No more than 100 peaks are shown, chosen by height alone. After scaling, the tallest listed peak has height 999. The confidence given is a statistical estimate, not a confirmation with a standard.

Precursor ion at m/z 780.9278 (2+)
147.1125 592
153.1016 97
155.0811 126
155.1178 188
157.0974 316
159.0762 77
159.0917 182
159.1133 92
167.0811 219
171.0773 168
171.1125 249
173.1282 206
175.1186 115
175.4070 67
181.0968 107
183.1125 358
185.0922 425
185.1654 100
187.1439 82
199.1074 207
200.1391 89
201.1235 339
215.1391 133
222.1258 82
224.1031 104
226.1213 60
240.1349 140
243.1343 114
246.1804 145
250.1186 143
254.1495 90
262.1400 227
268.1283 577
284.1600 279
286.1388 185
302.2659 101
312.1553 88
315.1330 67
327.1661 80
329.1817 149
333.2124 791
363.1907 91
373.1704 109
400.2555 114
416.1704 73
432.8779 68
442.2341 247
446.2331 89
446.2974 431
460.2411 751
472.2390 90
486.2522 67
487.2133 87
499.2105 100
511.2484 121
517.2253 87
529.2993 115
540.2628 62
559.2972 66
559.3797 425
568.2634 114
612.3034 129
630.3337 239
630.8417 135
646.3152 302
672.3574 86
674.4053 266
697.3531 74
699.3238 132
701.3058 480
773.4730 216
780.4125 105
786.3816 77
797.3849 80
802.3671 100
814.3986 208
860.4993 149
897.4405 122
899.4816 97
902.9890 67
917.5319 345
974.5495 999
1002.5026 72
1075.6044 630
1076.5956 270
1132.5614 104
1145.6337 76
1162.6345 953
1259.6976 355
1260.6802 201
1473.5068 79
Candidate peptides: {"LSTPSTGGSVDIISVK": 0.99}
Modified residues: none; Elemental formula: C67H117N17O25; Monoisotopic mass: 1559.8407 Da; Precursor mass error: +0.3 ppm; Intensity explained: 57%; Cleavages seen: 14 of 15; From protein: Nucleosome-remodeling factor subunit BPTF (BPTF, Q12830); Stretches of unproven order: L1-S2
Fragment matches:
m/z 147.1125: y1
m/z 246.1804: y2
m/z 333.2124: y3
m/z 446.2974: y4
m/z 559.3797: y5
m/z 674.4053: y6
m/z 773.4730: y7
m/z 860.4993: y8
m/z 917.5319: y9
m/z 974.5495: y10
m/z 1075.6044: y11
m/z 1162.6345: y12
m/z 1259.6976: y13
m/z 630.3337: y13 2+
m/z 201.1235: b2
m/z 486.2522: b5
m/z 529.2993: y11-H2O 2+
m/z 672.3574: y14-NH3 2+
m/z 183.1125: b2-H2O
m/z 284.1600: b3-H2O
m/z 173.1282: a2
m/z 157.0974: internal PS-CO
m/z 159.0762: internal TG
m/z 167.0811: internal PS-H2O
m/z 171.1125: internal TP-CO
m/z 181.0968: internal TP-H2O
m/z 185.0922: internal PS
m/z 199.1074: internal TP
m/z 268.1283: internal STP-H2O
m/z 286.1388: internal STP
m/z 373.1704: internal STPS
m/z 487.2133: internal PSTGGS

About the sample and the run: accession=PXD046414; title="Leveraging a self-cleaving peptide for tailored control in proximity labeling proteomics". Species sampled: Homo sapiens. The sample: material: cells; extract: streptavidin pull-down of biotinylated proteins. Protease: trypsin. These spectra were measured on Q Exactive HF. Multiply charged fragments may be listed at their singly charged m/z, since the data were charge-deconvoluted.